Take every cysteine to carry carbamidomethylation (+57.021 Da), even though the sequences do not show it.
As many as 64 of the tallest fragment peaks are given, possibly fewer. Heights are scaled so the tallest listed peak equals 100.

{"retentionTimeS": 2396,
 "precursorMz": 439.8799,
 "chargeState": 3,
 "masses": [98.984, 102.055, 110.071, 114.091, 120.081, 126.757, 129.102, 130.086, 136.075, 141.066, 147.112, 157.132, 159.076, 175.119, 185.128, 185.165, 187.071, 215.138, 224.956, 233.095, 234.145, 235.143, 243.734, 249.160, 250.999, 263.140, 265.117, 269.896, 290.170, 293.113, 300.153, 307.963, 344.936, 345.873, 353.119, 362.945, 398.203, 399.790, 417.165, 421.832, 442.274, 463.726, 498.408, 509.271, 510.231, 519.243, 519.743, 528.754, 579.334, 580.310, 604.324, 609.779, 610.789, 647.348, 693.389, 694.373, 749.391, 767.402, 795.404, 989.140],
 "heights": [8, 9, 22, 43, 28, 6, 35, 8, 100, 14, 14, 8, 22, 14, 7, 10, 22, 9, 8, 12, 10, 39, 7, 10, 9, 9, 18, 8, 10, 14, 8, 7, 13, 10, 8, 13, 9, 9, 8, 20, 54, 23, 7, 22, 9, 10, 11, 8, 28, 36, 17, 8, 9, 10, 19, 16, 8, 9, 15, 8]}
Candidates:
- VYEMTDHPVAR (0.99)
Mods: none
Molecular formula: C57H88N16O18S
Calculated monoisotopic mass: 1316.6183 Da
Matched intensity: 37%
Cleavages seen: 7 of 10
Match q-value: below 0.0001
Order not shown by the fragments: T5-D6, P8-A10
Assignments: 102.055 (imm E) | 110.071 (imm H) | 136.075 (imm Y) | 175.119 (y(1)) | 235.143 (a(2)) | 263.140 (b(2)) | 290.170 (y(5) 2+) | 398.203 (y(7) 2+) | 442.274 (y(4)) | 463.726 (y(8) 2+) | 519.243 (y(9)-H2O 2+) | 519.743 (y(9)-NH3 2+) | 579.334 (y(5)) | 609.779 (y(10) 2+) | 795.404 (y(7))

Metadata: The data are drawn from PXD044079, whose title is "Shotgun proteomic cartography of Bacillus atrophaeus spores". The sample was sourced from Bacillus atrophaeus ATCC 9372. Conditions of this sample: strain: ATCC 9372; material: spores; extract: SDS-PAGE single band, trypsin digest. Digest: trypsin. The mass spectrometer used for acquisition was Q Exactive HF.